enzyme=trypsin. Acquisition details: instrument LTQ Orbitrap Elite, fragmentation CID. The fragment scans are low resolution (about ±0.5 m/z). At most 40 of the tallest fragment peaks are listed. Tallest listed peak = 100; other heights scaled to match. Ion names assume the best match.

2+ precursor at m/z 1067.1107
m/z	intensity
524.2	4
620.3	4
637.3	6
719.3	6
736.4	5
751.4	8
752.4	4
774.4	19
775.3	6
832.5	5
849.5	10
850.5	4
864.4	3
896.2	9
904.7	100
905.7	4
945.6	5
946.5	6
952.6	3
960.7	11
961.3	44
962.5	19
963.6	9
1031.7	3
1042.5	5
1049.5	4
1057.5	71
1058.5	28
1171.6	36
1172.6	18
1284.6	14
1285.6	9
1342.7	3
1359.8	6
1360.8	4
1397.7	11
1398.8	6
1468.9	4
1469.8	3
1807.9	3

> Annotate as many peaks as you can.
y6 (774.4), y9 +PSV (1057.5), y10 +N (1171.6), y11 +L (1284.6), y12 +L (1397.7), y13 +A (1468.9), y16 +PNQ (1807.9), y16²⁺ (904.7), y17²⁺ +L (961.3), b7 (736.4), b8 +L (849.5), b13 (1359.8), b7-NH3 (719.3), b8-NH3 (832.5), b9-NH3 (945.6), b13-NH3 (1342.7), a6 (637.3), y6 iso1 (775.3), b8 iso1 (850.5), y9 iso1 (1058.5), y10 iso1 (1172.6), y11 iso1 (1285.6), b13 iso1 (1360.8), y12 iso1 (1398.8), y13 iso1 (1469.8)

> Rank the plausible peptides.
VILPNQALLNPSVTQEIQR (prob. 99%)

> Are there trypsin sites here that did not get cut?
None were missed.

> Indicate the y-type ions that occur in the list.
y6, y9, y10, y11, y12, y13, y16 and y17.

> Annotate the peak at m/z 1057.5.
The annotation at m/z 1057.5 is y9, which stands for the last 9 residues (PSVTQEIQR), charge 1+.